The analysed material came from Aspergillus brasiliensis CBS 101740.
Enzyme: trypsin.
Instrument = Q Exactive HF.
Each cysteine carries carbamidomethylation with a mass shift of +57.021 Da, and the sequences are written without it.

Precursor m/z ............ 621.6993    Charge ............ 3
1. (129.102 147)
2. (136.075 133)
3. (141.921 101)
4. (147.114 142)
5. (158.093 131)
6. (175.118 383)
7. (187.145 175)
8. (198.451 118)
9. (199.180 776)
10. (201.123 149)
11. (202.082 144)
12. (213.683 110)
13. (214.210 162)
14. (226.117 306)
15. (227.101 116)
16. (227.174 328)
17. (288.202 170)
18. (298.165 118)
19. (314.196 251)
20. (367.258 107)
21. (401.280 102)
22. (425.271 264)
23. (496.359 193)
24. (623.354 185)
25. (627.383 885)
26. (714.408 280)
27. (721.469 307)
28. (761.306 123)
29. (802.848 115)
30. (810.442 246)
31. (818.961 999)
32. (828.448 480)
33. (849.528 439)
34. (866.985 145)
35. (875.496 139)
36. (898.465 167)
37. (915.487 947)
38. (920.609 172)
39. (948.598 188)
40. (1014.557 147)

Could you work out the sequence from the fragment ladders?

Precursor m/z 621.6993, charge 3+, neutral mass 1862.076 Da.

The y series is read from the C-terminus and starts from water plus a proton (19.018):
y1 175.118: +156.100 = R
y2 288.202: +113.084 = L/I
y3 401.280: +113.078 = L/I
y5 627.383: +226.103 = maybe E + P; order not shown
y6 714.408: +87.025 = S
y7 828.448: +114.040 = N
y8 915.487: +87.039 = S
y9 1014.557: +99.070 = V
The whole peptide (MH+) lies 848.53 above the last y ion, matching a gap (residues unknown)

From a start of one proton (1.007), the b ions read from the N-terminal end:
b2 227.174: +226.167 = maybe L/I + L/I
b4 496.359: +269.185 = maybe L/I + R; order not shown
b6 721.469: +225.110 = maybe P + Q; order not shown
b7 849.528: +128.059 = Q
b8 948.598: +99.070 = V

Together the steps give {226.167}{269.185}{225.110}QVSNS{226.103}LLR, with each open stretch written as its mass. L = Leu or Ile.

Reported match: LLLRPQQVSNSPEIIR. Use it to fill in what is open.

226.167 Da is LL, whose residues add up to 226.168.
269.185 Da is LR, whose residues add up to 269.185.
225.110 Da is PQ, whose residues add up to 225.111.
226.103 Da is PE, whose residues add up to 226.095.
The whole peptide comes to 1862.074 Da, against 1862.076 measured.

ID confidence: almost certain
Annotated peaks: y14^2 818.961, y8 915.487, y5 627.383, a2 199.180, y7 828.448, b7 849.528, y1 175.118, b2 227.174, b6 721.469, PQ internal 226.117, y6 714.408, b7^2 425.271, y5^2 314.196, y7-18 810.442, b4 496.359, b8 948.598, y2 288.202, y8-17 898.465, y9 1014.557, y15-17^2 866.985, SN internal 202.082, y15^2 875.496, y1-17 158.093, PE internal 227.101, y3 401.280